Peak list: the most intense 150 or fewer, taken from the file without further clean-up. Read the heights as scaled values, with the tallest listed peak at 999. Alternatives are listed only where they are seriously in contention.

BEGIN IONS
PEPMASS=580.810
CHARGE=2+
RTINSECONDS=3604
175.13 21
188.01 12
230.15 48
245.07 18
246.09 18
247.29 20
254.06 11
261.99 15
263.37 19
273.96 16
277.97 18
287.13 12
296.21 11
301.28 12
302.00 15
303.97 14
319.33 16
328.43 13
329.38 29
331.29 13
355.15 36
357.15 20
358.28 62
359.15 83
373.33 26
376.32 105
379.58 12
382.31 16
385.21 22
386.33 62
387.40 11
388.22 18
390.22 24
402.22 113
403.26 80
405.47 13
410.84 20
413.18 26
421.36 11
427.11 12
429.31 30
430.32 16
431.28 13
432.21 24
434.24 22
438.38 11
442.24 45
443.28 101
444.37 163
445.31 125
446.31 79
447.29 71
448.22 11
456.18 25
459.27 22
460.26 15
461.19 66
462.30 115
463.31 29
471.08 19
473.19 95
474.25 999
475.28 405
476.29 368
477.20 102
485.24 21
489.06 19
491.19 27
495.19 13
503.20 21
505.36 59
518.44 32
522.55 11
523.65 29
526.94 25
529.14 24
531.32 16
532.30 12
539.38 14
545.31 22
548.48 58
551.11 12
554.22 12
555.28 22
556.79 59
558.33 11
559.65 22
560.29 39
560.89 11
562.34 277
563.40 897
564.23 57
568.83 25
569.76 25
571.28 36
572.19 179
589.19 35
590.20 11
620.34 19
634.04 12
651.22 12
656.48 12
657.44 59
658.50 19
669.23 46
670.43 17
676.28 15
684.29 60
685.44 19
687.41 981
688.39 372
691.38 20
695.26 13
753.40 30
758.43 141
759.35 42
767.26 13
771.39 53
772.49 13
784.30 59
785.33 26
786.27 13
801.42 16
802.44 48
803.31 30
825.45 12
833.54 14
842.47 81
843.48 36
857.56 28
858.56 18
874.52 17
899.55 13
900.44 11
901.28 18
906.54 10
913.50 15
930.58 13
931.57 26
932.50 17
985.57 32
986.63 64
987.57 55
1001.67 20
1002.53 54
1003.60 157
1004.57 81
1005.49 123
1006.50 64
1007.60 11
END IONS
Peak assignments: y1 = 175.13, y4 = 390.22, y7 = 687.41, y8 = 802.44, b1 = 359.15, b2 = 474.25, b3 = 571.28, b4 = 684.29, b5 = 771.39, b6 = 842.47, b8 = 986.63, y5-H2O = 459.27, b2-H2O = 456.18, b5-H2O = 753.40, b2 M+1 = 475.28, b4 M+1 = 685.44, y7 M+1 = 688.39, b5 M+1 = 772.49, y8 M+1 = 803.31, b6 M+1 = 843.48
Shortlist:
1) [TMT6plex]-EDPISAGSR [0.99]
Chemical formula: C45[13C]4H82N13[15N]O18
Theoretical neutral mass: 1159.6036 Da
Backbone bonds with an ion: 7 of 8
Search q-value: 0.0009
Organism: Homo sapiens
Residues the ladder does not order: G7-S8

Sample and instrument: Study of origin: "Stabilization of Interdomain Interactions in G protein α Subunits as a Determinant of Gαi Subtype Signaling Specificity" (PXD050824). The sample under study is from Homo sapiens. Proximity-labeling proteomics compared the interaction partners of the closely related G protein subunits Gαi1 and Gαi2 to explain why Gαi1 engages targets such as PDZ-RhoGEF more strongly. Labeled proteins were digested on bead, multiplexed with TMT 11-plex and fractionated, so each run mixes all conditions. The proteins had been digested by trypsin. Fragmentation: CID; instrument: Orbitrap Fusion. Fragment masses are of low resolution, good to about 0.5 m/z.